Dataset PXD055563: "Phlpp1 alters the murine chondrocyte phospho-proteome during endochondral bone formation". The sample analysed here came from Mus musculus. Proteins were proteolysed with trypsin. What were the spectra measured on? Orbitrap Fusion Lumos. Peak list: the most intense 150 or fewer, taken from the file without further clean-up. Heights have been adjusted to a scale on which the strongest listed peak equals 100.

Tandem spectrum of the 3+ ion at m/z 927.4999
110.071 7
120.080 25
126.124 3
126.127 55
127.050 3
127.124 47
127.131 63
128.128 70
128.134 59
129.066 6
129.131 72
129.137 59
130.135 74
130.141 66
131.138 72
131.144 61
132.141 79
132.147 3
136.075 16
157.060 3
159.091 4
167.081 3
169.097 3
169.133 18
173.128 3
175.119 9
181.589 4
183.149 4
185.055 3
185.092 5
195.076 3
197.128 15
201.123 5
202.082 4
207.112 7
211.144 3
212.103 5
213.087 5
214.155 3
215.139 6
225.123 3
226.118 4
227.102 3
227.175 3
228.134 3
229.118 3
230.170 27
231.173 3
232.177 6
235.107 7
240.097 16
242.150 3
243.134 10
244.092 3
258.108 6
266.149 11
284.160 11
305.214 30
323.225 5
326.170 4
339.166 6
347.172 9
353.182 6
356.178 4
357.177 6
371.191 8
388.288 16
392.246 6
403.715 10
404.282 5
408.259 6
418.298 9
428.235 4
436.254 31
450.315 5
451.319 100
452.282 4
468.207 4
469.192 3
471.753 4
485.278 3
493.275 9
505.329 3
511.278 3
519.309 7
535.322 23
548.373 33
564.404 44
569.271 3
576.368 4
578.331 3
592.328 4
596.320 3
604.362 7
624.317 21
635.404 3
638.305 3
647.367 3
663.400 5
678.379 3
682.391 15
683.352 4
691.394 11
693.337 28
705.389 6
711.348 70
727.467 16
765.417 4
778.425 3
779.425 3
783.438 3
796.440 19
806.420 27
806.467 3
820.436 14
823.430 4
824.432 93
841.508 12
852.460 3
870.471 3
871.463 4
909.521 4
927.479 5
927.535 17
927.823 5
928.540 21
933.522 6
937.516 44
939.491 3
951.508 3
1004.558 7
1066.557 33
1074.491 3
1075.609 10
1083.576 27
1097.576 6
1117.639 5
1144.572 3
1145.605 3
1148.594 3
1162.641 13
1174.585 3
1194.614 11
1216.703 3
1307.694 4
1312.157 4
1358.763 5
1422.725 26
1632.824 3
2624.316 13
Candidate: [+304.2071]-MGMSIIEQLDPVSFSNYLK[+304.2071]
Chance of being right: 99%
Mods: a TMTpro tag on the N-terminus and a TMTpro tag on K19
Molecular formula: C113[13C]14H204N24[15N]4O36S2
Theoretical neutral mass: 2779.4786 Da
Intensity explained: 76%
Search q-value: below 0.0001
Protein's organism: Mus musculus
Interpreted peaks:
mz,ion
120.080,imm. F
126.124,tag reporter
126.127,tag reporter
127.124,tag reporter
127.131,tag reporter
128.128,tag reporter
128.134,tag reporter
129.131,tag reporter
129.137,tag reporter
130.135,tag reporter
130.141,tag reporter
131.138,tag reporter
131.144,tag reporter
132.141,tag reporter
132.147,tag reporter
136.075,imm. Y
169.133,int. PV-28
173.128,int. SI-28
185.092,int. DP-28
197.128,int. PV
201.123,int. SI
202.082,int. SN
207.112,int. SF-28
213.087,int. DP
214.155,int. QL-28
215.139,int. IE-28
225.123,int. IE-18
227.175,int. II
229.118,int. LD
235.107,int. SF
240.097,int. EQ-18
242.150,int. QL
243.134,int. IE
258.108,int. EQ
266.149,int. PVS-18
284.160,int. PVS
305.214,cleaved tag
326.170,int. LDP
353.182,int. IEQ-18
357.177,int. QLD
371.191,int. IEQ
408.259,a1
436.254,b1
451.319,y1
493.275,b2
564.404,y2
596.320,a3
624.317,b3
683.352,a4
693.337,b4-18
711.348,b4
727.467,y3
796.440,a5
806.420,b5-18
824.432,b5
841.508,y4
909.521,a6
937.516,b6
1066.557,b7
1075.609,y6
1145.605,y7-17
1162.641,y7
1194.614,b8
1307.694,b9
1358.763,y9
1422.725,b10